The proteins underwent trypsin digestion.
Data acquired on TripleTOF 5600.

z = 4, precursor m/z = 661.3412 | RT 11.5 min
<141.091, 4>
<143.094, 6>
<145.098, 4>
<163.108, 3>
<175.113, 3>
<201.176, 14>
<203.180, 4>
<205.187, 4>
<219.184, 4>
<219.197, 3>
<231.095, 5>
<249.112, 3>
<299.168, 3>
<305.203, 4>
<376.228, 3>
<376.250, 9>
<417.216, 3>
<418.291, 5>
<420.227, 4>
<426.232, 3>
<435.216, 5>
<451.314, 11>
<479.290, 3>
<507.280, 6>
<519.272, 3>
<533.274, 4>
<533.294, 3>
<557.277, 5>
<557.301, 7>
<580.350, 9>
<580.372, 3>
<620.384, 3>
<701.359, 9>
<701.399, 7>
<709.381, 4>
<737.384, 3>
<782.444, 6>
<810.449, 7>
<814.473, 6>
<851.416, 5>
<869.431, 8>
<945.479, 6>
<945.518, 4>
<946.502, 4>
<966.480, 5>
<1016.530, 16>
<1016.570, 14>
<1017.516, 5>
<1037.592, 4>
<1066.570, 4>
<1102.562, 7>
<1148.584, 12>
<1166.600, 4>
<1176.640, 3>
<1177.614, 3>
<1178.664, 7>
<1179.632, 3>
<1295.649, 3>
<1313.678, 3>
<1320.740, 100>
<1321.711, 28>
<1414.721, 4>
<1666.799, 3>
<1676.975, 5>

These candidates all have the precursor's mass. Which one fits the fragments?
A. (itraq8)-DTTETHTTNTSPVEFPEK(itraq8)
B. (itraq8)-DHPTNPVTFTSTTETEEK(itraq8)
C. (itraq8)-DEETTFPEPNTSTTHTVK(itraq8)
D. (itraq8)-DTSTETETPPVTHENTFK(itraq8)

Candidate B. How many b and y ions match? 3 for A, 11 for B, 2 for C and 1 for D.

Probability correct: 0.99
Annotation: 435.216 = b5^2, 451.314 = y1, 533.294 = b7^2, 557.301 = b2, 580.350 = y2, 737.384 = b4-H2O, 810.449 = y4, 851.416 = b5-H2O, 869.431 = b5, 966.480 = b6, 1148.584 = b8-H2O, 1166.600 = b8, 1295.649 = b9-H2O, 1313.678 = b9, 1414.721 = b10